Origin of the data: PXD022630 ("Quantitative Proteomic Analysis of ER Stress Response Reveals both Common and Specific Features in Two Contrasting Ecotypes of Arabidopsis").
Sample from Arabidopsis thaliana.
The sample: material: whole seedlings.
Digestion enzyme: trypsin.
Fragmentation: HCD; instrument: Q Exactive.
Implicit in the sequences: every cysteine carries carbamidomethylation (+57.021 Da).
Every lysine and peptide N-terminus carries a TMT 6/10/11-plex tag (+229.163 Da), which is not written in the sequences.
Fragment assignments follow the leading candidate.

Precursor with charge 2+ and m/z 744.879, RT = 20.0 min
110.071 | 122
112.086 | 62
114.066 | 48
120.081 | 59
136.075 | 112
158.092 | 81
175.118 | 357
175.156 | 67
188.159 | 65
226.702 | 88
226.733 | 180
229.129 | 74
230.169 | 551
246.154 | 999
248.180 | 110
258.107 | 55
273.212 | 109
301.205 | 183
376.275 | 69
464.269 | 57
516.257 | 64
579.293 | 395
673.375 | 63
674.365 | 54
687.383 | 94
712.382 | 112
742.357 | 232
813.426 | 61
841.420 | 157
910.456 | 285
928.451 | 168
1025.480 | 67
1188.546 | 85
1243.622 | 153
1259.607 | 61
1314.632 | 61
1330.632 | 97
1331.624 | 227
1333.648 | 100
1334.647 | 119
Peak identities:
112.09: imm. R-NH3
136.08: imm. Y
158.09: y1-NH3
175.12: y1
229.13: y2-NH3
230.17: intact tag
246.15: y2
273.21: a1
301.21: b1
464.27: b2
579.29: b3
742.36: b4
813.43: a5
841.42: b5
910.46: y8
928.45: b6
1025.48: y9
1188.55: y10
1314.63: b10
Peptide call: AYDYVSISDAR (almost certain)
Modified residues: only the fixed ones
Molecular formula: C63[13C]4H102N15[15N]O22
Intensity explained: 67%
Cleavages seen: 8 of 10
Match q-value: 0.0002